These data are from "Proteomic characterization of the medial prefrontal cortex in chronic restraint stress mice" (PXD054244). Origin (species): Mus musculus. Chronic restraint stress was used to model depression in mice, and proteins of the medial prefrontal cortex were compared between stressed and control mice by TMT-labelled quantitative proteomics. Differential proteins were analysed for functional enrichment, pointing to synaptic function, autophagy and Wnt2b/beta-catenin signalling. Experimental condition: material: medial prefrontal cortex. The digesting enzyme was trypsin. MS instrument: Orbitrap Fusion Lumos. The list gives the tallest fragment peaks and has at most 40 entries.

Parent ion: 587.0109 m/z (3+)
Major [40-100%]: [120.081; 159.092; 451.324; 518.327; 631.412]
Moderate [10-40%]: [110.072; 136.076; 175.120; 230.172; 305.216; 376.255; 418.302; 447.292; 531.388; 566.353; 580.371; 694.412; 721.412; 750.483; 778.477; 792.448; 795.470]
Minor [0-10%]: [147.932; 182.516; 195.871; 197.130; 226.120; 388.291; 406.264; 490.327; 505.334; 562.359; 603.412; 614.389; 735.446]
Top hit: [TMTpro]-AAAIFWTNEK[TMTpro]
P(correct): 0.99
Mods: a TMTpro tag on the N-terminus and a TMTpro tag on K10; Calculated monoisotopic mass: 1757.9962 Da; Precursor error: +8.4 ppm; Residues the ladder does not order: none
Peak annotations: Imm-W 159.092; Imm-F 120.081; b3 518.327; b4 631.412; y1 451.324; b5 778.477; cleaved tag 305.216; b2 447.292; y2 580.371; y3 694.412; b1 376.255; y4 795.470; y2-H2O 562.359; a3 490.327